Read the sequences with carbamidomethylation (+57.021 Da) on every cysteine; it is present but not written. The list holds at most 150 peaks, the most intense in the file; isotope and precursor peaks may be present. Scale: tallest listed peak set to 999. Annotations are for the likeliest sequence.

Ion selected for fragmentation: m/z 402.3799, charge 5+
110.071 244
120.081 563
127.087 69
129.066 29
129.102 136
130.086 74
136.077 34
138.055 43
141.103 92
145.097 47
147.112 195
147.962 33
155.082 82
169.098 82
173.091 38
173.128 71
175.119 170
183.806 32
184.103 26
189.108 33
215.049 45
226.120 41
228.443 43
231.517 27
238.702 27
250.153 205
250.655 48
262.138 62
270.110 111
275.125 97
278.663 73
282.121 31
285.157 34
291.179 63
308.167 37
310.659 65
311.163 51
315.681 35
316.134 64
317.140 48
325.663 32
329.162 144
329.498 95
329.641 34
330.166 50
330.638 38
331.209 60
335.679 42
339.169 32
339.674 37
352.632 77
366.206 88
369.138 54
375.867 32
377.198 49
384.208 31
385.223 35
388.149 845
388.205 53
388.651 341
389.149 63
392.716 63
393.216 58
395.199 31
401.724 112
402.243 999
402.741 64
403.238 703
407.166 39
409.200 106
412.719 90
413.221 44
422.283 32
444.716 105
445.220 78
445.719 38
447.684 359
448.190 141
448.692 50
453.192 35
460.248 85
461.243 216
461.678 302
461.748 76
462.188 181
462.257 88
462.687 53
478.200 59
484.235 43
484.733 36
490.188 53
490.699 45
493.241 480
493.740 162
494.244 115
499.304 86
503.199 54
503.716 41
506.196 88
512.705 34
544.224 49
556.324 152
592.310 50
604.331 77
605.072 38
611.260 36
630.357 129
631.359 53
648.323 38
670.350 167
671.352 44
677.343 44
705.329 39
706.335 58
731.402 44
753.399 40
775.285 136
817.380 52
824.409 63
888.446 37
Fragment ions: 147.11 (y1 +K); 262.14 (y2 +D); 462.26 (y4 +SL); 670.35 (y6 +HA); 335.68 (y6 2+); 817.38 (y7 +M(+15.99)); 409.20 (y7 2+); 444.72 (y8 2+ +A); 493.24 (y9 2+ +P); 329.16 (y9 3+); 369.14 (b3 +ACH); 506.20 (b4 +H); 330.64 (b6 2+ +PG); 775.29 (b7 +D); 388.15 (b7 2+); 461.68 (b8 2+ +F); 129.10 (y1-H2O); 130.09 (y1-NH3); 377.20 (y7-CH4SO 2+); 412.72 (y8-CH4SO 2+); 461.24 (y9-CH4SO 2+); 484.24 (y9-H2O 2+); 503.20 (b9-H2O 2+); 478.20 (a4); 127.09 (int(PG-CO)); 141.10 (int(PA-CO)); 155.08 (int(PG)); 169.10 (int(PA)); 270.11 (int(PGD)); 275.13 (int(HH)); 316.13 (int(PAM(+15.99))); 407.17 (int(HPGD)); 453.19 (int(PAM(+15.99)H)); 611.26 (int(PAM(+15.99)HAS)); 110.07 (Imm-H); 120.08 (Imm-F); 329.50 (y9 3+ iso1); 388.65 (b7 2+ iso1); 389.15 (b7 2+ iso2); 413.22 (y8-CH4SO 2+ iso1); 445.22 (y8 2+ iso1); 445.72 (y8 2+ iso2); 461.75 (y9-CH4SO 2+ iso1); 484.73 (y9-H2O 2+ iso1); 493.74 (y9 2+ iso1); 494.24 (y9 2+ iso2); 671.35 (y6 iso1)
Best match: ACHHPGDFTPAM(+15.99)HASLDK
Certainty: very high, 98%
Calculated mass: 2006.8727 Da
Error: -4.8 ppm
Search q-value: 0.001
Observed mass: 2006.863 Da
Termini: one end was not made by the enzyme

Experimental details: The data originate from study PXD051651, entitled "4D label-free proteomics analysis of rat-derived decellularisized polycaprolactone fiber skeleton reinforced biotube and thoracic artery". Species of origin: Rattus norvegicus. Sample conditions: material: decellularized polycaprolactone fiber reinforced biotube. Proteolysis was carried out with trypsin. Spectra were acquired by HCD fragmentation; the instrument was Orbitrap Fusion.